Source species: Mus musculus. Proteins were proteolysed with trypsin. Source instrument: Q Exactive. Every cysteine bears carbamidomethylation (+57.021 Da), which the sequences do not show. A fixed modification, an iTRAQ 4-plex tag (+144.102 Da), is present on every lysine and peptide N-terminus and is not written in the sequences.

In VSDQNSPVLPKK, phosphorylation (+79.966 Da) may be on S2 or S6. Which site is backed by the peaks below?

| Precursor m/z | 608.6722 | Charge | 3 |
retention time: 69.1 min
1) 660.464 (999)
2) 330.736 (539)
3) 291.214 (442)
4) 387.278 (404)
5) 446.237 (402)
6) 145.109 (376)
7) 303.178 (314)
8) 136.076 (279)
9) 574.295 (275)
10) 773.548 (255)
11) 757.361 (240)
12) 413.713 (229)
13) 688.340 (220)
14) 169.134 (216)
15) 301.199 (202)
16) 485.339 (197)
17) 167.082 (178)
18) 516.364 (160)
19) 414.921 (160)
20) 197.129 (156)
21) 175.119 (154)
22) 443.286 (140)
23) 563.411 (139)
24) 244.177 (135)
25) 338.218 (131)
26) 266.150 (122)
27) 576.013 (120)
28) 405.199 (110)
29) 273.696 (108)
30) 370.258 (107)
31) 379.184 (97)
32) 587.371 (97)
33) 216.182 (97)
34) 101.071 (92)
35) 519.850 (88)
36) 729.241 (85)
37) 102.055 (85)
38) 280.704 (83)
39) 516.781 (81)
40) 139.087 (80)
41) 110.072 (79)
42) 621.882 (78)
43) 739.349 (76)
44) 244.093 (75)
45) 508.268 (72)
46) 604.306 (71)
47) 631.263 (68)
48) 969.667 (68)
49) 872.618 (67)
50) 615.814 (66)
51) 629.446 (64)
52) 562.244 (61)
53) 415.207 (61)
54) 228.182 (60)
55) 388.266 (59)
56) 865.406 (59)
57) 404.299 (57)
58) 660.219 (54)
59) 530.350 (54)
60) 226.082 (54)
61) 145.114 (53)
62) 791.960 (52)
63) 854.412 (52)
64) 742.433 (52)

VSDQNS[+79.9663]PVLPKK, with S6 as the site. The ion evidence from b3 at 446.237, b4 at 574.295 and b5 at 688.340 matches a modified S6 and not a modification on S2.

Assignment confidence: 0.99
Peak assignments: 101.071 -> imm. Q, 145.109 -> cleaved tag, 169.134 -> int. PV-CO, 197.129 -> int. PV, 216.182 -> a1, 244.093 -> int. DQ, 244.177 -> b1, 273.696 -> y2-NH3^2, 291.214 -> y1, 330.736 -> y3^2, 370.258 -> int. PK, 387.278 -> y4^2, 446.237 -> b3, 485.339 -> y6^2, 519.850 -> y7-H3PO4^2, 563.411 -> y2, 574.295 -> b4, 576.013 -> precursor-H3PO4^3, 660.464 -> y3, 688.340 -> b5, 757.361 -> b6-H3PO4, 773.548 -> y4, 854.412 -> b7-H3PO4, 872.618 -> y5, 969.667 -> y6